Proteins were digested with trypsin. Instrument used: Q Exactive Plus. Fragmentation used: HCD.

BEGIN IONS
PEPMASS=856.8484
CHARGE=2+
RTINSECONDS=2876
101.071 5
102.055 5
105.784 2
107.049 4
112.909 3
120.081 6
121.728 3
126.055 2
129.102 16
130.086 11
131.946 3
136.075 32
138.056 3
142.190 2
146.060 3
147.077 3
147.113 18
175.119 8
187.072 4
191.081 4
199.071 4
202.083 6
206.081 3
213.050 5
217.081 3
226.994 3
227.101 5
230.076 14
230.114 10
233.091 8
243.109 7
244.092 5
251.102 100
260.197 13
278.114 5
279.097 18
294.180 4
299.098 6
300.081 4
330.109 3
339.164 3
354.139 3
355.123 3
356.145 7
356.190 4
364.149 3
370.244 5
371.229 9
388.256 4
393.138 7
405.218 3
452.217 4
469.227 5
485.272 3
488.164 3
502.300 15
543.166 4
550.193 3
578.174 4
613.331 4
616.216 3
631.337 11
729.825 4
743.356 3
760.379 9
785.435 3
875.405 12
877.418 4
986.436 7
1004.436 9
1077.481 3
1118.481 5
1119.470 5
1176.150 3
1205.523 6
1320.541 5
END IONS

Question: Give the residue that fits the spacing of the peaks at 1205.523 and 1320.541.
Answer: With a residue mass of 115.027, aspartate (D) matches the gap of 115.018.

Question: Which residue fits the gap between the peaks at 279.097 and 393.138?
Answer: The interval measures 114.041 and matches asparagine (N), residue mass 114.043.

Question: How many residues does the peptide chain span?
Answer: A total of 14 residues.

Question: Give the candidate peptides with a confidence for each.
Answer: DYNDSNEDEENQLK
Confidence: very high

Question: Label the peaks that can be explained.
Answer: 101.071 = immonium Q, 102.055 = immonium E, 129.102 = y1-H2O+, 130.086 = y1-NH3+, 136.075 = immonium Y, 147.113 = y1+, 202.083 = int SN, 230.076 = int ND, 243.109 = int NQ, 244.092 = int NE, 251.102 = a2+, 260.197 = y2+, 278.114 = int YN, 279.097 = b2+, 356.190 = int NQL, 370.244 = y3-H2O+, 371.229 = y3-NH3+, 388.256 = y3+, 393.138 = b3+, 485.272 = y4-NH3+, 502.300 = y4+, 578.174 = b5-NH3+, 613.331 = y5-H2O+, 631.337 = y5+, 743.356 = y6-NH3+, 760.379 = y6+, 875.405 = y7+, 986.436 = y8-H2O+, 1004.436 = y8+, 1118.481 = y9+, 1205.523 = y10+, 1320.541 = y11+

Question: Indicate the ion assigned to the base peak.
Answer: The annotation at m/z 251.102 is a2+, which stands for the first 2 residues (DY), charge 1+, minus CO.

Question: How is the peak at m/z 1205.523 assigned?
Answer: The ion at m/z 1205.523 is y10+, corresponding to the last 10 residues (SNEDEENQLK), charge 1+.